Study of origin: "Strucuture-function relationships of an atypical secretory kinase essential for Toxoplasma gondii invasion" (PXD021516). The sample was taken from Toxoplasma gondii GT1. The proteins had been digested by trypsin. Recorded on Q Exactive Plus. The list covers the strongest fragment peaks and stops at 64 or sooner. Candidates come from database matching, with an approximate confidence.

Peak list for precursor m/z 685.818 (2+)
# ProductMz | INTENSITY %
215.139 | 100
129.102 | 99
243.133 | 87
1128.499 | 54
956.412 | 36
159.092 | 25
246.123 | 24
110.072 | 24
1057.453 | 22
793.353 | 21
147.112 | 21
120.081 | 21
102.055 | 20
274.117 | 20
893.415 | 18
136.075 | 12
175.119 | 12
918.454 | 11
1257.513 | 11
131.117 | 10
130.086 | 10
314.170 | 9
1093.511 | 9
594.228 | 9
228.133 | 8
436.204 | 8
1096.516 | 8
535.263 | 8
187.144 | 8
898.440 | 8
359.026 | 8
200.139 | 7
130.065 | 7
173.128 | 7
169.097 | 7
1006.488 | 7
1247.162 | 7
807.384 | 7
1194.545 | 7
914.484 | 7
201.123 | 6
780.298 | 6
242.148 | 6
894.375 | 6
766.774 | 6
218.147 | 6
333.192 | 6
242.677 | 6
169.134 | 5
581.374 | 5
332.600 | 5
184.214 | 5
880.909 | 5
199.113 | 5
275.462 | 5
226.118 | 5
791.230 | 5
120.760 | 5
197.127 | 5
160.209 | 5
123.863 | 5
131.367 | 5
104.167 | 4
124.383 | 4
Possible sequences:
1. IEATYEEWMAK [secure]
Modified residues: none; Formula: C62H91N13O20S; Monoisotopic mass: 1369.6224 Da; Matched intensity: 59%; Cleavages seen: 7 of 10; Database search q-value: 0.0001; Species: Toxoplasma gondii; Residues the ladder does not order: I1-E2, W8-M9
Peak labels: 102.055: imm. E; 129.102: y1-H2O+; 130.086: y1-NH3+; 136.075: imm. Y; 147.112: y1+; 159.092: imm. W; 200.139: y2-H2O+; 201.123: y2-NH3+; 215.139: a2+; 218.147: y2+; 243.133: b2+; 314.170: b3+; 535.263: y4+; 793.353: y6+; 956.412: y7+; 1057.453: y8+; 1128.499: y9+